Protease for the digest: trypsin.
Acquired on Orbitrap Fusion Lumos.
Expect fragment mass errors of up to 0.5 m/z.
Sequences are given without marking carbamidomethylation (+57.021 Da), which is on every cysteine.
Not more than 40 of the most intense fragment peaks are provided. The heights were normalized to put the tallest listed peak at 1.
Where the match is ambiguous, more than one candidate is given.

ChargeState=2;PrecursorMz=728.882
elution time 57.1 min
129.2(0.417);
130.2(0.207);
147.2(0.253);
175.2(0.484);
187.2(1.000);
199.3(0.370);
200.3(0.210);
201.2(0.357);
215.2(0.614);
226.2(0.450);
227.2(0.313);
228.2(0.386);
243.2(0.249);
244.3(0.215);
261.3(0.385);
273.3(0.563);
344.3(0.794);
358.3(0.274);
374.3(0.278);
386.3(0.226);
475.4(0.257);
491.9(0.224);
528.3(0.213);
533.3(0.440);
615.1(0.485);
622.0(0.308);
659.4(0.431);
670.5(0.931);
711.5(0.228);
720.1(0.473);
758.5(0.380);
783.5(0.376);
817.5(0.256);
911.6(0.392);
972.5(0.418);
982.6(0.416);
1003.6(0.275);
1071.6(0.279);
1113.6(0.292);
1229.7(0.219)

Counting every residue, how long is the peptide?
It has 13 residues.

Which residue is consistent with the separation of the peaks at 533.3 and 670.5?
The residue matching the gap of 137.2 is histidine (H), residue mass 137.1.

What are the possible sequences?
TLEMAQLHSTLGR
Probability correct: 99%
Also possible: nothing close

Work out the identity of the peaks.
y1+ (175.2), a2+ (187.2), b2+ (215.2), b3+ (344.3), b4+ (475.4), y9++ (491.9), b5-H2O+ (528.3), y5+ (533.3), y11++ (622.0), y6+ (670.5), p-H2O++ (720.1), y7+ (783.5), y8+ (911.6), y9+ (982.6), y10+ (1113.6)

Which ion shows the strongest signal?
Peak m/z 187.2 -> a2+: the first 2 residues (TL), charge 1+, minus CO.

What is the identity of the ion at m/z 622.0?
The ion observed at m/z 622.0 is y11++. It represents the last 11 residues (EMAQLHSTLGR), charge 2+.